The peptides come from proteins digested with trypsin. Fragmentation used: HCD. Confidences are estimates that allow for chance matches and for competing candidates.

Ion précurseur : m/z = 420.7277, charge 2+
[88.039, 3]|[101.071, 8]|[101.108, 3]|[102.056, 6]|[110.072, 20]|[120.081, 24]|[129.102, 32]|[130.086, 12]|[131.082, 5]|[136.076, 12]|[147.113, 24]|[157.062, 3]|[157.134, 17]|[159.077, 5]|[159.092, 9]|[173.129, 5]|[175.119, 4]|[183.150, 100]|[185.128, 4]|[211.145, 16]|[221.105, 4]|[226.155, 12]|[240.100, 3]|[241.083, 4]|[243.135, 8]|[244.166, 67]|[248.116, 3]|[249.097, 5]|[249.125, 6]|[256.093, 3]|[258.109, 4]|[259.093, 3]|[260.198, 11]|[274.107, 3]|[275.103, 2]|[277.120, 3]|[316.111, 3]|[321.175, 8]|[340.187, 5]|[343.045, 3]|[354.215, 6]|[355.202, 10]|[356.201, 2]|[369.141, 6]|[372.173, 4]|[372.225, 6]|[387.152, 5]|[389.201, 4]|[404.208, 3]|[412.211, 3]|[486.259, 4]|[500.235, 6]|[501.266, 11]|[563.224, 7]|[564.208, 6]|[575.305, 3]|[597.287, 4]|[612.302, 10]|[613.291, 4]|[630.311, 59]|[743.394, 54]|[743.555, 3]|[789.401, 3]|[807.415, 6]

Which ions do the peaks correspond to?
101.071 [imm. Q]; 101.108 [imm. K]; 102.056 [imm. E]; 129.102 [y1-18]; 130.086 [y1-17]; 147.113 [y1]; 183.150 [a2]; 211.145 [b2]; 226.155 [y2-18]; 240.100 [EQ-18 internal]; 241.083 [EE-18 internal]; 243.135 [IE internal]; 244.166 [y2]; 258.109 [EQ internal]; 259.093 [EE internal]; 340.187 [b3]; 354.215 [y3-18]; 355.202 [y3-17]; 369.141 [EEQ-18 internal]; 372.225 [y3]; 387.152 [EEQ internal]; 412.211 [precursor-17^2]; 500.235 [IEEQ internal]; 501.266 [y4]; 597.287 [b5]; 612.302 [y5-18]; 630.311 [y5]; 743.394 [y6]

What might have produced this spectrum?
PIEEQPK [0.99]

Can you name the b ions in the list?
b2, b3 and b5.